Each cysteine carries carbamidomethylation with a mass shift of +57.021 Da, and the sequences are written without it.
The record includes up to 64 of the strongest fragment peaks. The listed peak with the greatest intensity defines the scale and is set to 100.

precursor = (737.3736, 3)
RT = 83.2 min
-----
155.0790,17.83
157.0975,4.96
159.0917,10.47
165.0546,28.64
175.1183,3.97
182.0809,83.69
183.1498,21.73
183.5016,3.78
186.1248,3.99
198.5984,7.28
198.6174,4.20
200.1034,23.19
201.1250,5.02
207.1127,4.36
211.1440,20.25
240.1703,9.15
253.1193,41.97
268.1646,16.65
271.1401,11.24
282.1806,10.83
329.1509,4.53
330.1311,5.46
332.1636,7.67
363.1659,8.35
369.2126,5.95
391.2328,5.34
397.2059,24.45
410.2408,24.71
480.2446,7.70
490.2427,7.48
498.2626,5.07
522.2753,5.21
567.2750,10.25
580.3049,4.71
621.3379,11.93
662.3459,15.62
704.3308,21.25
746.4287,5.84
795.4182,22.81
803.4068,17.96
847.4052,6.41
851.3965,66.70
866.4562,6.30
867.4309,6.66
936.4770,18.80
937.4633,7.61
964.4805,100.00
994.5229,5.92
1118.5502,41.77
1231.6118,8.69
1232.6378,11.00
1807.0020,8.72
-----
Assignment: KVYMVDDIPGIETSPLAQAY, probability 90%
Mods: none | Monoisotopic mass: 2209.0977 Da | Error: +0.6 ppm | Explained intensity: 62% | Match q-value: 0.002 | From protein: MGS-like domain-containing protein (SMACR_05730, A0A8S8ZBR0) | Position in protein: 284-303 | Protein's organism: Sordaria macrospora | Precursor neutral mass: 2209.099 Da | Residues the ladder does not order: K1-Y3, P9-G10, I11-S14, P15-Q18
Interpreted peaks:
y1: 182.0809
y2: 253.1193
y6: 662.3459
b3: 391.2328
b4: 522.2753
b5: 621.3379
b7: 851.3965
b8: 964.4805
b10: 1118.5502
y3-H2O: 363.1659
b2-NH3: 211.1440
int AQ: 200.1034
int IPG: 268.1646
int AQA: 271.1401
int PLA: 282.1806
int VDD: 330.1311
int SPLA: 369.2126
int PGIE: 397.2059
int PLAQ: 410.2408

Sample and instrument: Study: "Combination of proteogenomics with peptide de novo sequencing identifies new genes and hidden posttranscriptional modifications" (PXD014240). Sample from Sordaria macrospora. The proteins had been digested by trypsin.